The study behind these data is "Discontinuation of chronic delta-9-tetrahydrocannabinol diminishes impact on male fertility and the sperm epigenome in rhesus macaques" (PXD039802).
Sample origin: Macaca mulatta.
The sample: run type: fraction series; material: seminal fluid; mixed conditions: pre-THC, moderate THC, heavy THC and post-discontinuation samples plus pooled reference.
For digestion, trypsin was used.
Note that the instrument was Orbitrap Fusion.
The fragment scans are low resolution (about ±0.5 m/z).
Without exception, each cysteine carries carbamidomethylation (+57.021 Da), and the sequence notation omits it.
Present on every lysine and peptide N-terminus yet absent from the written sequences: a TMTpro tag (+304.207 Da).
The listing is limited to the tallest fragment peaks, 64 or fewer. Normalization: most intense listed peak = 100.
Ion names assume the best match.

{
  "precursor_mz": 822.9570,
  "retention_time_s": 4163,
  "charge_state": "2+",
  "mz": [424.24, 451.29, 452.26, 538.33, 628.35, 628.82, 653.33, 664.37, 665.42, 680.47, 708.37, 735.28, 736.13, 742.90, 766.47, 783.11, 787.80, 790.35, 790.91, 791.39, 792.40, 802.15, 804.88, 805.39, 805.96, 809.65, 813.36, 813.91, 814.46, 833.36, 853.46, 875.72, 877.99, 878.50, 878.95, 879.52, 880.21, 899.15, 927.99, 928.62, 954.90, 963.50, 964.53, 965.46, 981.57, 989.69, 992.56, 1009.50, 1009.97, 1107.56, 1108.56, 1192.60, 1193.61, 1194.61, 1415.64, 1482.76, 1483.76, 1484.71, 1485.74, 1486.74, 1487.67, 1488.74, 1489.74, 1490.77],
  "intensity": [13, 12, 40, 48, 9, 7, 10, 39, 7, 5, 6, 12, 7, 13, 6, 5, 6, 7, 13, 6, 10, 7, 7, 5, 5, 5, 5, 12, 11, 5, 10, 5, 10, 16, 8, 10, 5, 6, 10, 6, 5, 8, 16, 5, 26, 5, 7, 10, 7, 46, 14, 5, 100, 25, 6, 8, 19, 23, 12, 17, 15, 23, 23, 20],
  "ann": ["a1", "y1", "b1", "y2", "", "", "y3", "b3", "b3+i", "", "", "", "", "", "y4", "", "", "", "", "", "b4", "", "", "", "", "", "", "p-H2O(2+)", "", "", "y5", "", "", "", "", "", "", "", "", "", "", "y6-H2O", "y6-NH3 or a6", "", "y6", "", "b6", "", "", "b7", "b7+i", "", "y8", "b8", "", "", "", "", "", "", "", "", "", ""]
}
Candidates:
* FPDQSLDSK | 99%
Monoisotopic mass: 1643.9016 Da
Error: -1.3 ppm
Protein's organism: Macaca mulatta
Precursor neutral mass: 1643.899 Da
Order taken from the database: P2-D3